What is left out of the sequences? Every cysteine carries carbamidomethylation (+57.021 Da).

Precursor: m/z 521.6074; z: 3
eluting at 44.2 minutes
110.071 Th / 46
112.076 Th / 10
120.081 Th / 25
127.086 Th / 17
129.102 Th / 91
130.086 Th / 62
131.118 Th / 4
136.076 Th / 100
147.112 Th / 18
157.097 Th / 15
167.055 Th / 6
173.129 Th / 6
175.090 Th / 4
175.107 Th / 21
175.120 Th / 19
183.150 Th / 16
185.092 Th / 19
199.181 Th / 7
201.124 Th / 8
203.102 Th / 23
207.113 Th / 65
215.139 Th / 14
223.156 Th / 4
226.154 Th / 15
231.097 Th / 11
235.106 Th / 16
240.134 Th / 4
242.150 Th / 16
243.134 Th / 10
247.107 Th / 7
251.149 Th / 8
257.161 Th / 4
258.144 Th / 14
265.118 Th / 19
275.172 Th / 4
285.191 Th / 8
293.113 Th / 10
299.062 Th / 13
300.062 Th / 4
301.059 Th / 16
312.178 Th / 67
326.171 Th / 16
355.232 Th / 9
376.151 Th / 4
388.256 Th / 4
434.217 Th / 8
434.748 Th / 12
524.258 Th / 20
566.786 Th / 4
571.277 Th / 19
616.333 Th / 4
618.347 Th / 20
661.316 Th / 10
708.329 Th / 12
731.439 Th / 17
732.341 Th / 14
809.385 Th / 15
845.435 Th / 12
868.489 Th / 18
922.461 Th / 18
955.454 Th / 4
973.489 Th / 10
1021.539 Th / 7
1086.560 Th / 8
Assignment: TTEYTVHITELQK [secure, 99%]
PTMs: none; Molecular formula: C69H111N17O24; Calculated monoisotopic mass: 1561.7988 Da; Precursor mass error: +1.0 ppm; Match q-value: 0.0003; Organism: Dreissena polymorpha; Precursor neutral mass: 1561.800 Da; Residues the ladder does not order: Y4-V6, T9-E10
Marked peaks:
147.112 y_1
275.172 y_2
388.256 y_3
618.347 y_5
731.439 y_6
868.489 y_7
434.748 y_7 2+
616.333 y_10 2+
203.102 b_2
129.102 y_1-H2O
130.086 y_1-NH3
257.161 y_2-H2O
258.144 y_2-NH3
185.092 b_2-H2O
175.107 a_2
110.071 immonium H
136.076 immonium Y

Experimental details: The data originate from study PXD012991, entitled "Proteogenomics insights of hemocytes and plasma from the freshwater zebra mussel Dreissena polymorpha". In terms of species, the sample is from Dreissena polymorpha. The protein sample was treated with trypsin for digestion. Instrument of acquisition: Q Exactive.